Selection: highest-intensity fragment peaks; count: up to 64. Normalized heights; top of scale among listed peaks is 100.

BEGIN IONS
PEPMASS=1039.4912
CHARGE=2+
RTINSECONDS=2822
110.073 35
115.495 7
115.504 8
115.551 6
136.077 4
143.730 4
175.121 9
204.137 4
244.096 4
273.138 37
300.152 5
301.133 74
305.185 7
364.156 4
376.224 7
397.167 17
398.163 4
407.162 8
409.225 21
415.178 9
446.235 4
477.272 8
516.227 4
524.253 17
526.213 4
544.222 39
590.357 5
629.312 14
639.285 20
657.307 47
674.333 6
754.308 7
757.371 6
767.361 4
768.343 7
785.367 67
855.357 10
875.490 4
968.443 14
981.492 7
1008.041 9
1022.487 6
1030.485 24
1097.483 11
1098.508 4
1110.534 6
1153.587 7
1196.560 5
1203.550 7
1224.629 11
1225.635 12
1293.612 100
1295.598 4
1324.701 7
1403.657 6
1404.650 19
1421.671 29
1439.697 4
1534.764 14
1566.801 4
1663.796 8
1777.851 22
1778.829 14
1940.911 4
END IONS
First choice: HYNEIQPVELTDDDFSR (high, 99%)
Modified residues: none | Elemental formula: C90H132N24O33 | Precursor error: +13.9 ppm | Precursor neutral mass: 2076.968 Da | Order not fixed by the main ion series: F15-S16
Fragment assignments: 1293.612: y11, 301.133: b2, 785.367: b6, 657.307: b5, 544.222: b4, 273.138: a2, 110.073: Imm-H, 1421.671: y12, 1030.485: parent-H2O²⁺, 1777.851: y15, 409.225: y3, 639.285: y5, 1404.650: y12-NH3, 524.253: y4, 397.167: b3-H2O, 968.443: y8, 1534.764: y13, 629.312: a5, 1097.483: y9, 855.357: y7, 415.178: b3, 175.121: y1, 1663.796: y14, 407.162: int(YNE), 981.492: b8, 754.308: y6, 768.343: b6-NH3, 1110.534: b9, 1403.657: y12-H2O, 757.371: a6, 1196.560: y10, 516.227: a4, 136.077: Imm-Y, 1439.697: b12, 1940.911: y16, 767.361: b6-H2O, 526.213: b4-H2O, 244.096: int(NE)

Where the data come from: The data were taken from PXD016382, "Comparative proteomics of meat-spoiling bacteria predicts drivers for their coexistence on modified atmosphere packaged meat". Sample conditions: material: bacterial cells; medium: meat simulation medium; time: exponential growth phase. Digestion of the proteins employed trypsin. The measurements used Q Exactive HF-X as the mass spectrometer and HCD for fragmentation.